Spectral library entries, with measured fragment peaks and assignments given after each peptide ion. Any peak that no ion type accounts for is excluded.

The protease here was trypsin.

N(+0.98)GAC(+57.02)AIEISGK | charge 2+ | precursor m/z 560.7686
84.045	3 "immonium E-H2O"
84.081	24 "immonium K-NH3"
86.096	98 "immonium L/I"
88.039	22 "a1"
129.102	25 "y1-H2O"
130.086	14 "y1-NH3"
133.043	67 "immonium C(cam)"
145.061	16 "a2"
147.113	24 "y1"
157.133	5 "internal AI-CO"
173.056	100 "b2"
173.128	6 "internal IS-CO"
185.128	12 "internal AI"
201.123	6 "internal IS"
204.080	17 "internal AC(+57.02)-CO"
204.134	20 "y2"
216.098	10 "a3"
226.082	5 "b3-H2O"
232.076	25 "internal AC(+57.02)"
243.133	6 "internal IE"
244.093	33 "b3"
291.166	59 "y3"
314.172	5 "internal AIE"
345.158	5 "internal C(+57.02)AI"
376.125	3 "a4"
404.121	5 "b4"
404.250	28 "y4"
474.202	12 "internal C(+57.02)AIE"
475.161	5 "b5"
515.283	11 "y5-H2O"
533.294	37 "y5"
646.376	47 "y6"
717.414	48 "y7"
877.444	27 "y8"
Probability: 0.99